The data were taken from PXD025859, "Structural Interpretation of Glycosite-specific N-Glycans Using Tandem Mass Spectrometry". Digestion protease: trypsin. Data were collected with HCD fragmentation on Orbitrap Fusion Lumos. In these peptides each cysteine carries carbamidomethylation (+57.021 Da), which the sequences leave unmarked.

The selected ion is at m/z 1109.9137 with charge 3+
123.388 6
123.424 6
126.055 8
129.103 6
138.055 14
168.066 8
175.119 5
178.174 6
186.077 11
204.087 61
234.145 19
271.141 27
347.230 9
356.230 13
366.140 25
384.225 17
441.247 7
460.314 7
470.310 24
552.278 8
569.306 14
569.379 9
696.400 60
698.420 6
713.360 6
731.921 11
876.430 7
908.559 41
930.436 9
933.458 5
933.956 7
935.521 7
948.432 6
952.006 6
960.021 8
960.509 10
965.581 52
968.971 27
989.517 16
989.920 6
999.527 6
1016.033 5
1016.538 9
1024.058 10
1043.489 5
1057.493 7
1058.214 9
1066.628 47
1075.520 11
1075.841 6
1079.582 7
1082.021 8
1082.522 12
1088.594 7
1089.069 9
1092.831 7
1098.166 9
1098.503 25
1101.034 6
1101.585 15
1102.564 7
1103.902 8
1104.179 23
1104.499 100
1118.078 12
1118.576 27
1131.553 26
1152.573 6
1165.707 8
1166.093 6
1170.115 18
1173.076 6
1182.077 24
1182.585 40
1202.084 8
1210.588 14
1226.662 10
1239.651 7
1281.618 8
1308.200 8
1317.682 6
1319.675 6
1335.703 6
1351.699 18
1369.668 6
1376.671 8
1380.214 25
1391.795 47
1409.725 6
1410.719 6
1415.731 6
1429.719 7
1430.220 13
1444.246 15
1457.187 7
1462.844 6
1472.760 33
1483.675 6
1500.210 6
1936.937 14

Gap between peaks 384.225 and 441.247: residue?
The residue matching the gap of 57.022 is glycine (G), residue mass 57.021.

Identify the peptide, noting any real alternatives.
  GVNIGGAGSYIYEKPQ(+0.98)TEAPQ(+0.98)VTGPIEVPVVR (0.95)

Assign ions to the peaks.
| m/z | ion |
|---|---|
| 129.103 | a(2)+ |
| 175.119 | y(1)+ |
| 271.141 | b(3)+ |
| 356.230 | y(3)-NH3+ |
| 384.225 | b(4)+ |
| 441.247 | b(5)+ |
| 470.310 | y(4)+ |
| 552.278 | b(7)-NH3+ |
| 569.306 | b(7)+ |
| 569.379 | y(5)+ |
| 696.400 | y(13)++ |
| 698.420 | y(6)+ |
| 713.360 | b(9)+ |
| 731.921 | y(14)++ |
| 876.430 | b(10)+ |
| 908.559 | y(8)+ |
| 933.458 | b(18)++ |
| 933.956 | b(18)++ isotope |
| 960.021 | y(18)++ |
| 965.581 | y(9)+ |
| 968.971 | b(19)++ |
| 989.517 | b(11)+ |
| 1024.058 | y(19)++ |
| 1066.628 | y(10)+ |
| 1079.582 | y(20)-H2O++ |
| 1082.021 | b(21)++ |
| 1082.522 | b(21)++ isotope |
| 1103.902 | parent-H2O+++ |
| 1131.553 | b(22)++ |
| 1152.573 | b(12)+ |
| 1165.707 | y(11)+ |
| 1170.115 | y(21)++ |
| 1173.076 | b(23)-H2O++ |
| 1182.077 | b(23)++ |
| 1182.585 | b(23)++ isotope |
| 1202.084 | b(24)-NH3++ |
| 1210.588 | b(24)++ |
| 1226.662 | y(22)++ |
| 1281.618 | b(13)+ |
| 1308.200 | y(23)++ |
| 1351.699 | y(24)++ |
| 1380.214 | y(25)++ |
| 1391.795 | y(13)+ |
| 1415.731 | y(26)++ |
| 1429.719 | b(28)++ |
| 1430.220 | b(28)++ isotope |
| 1444.246 | y(27)++ |
| 1462.844 | y(14)+ |
| 1472.760 | y(28)++ |
| 1936.937 | b(19)+ |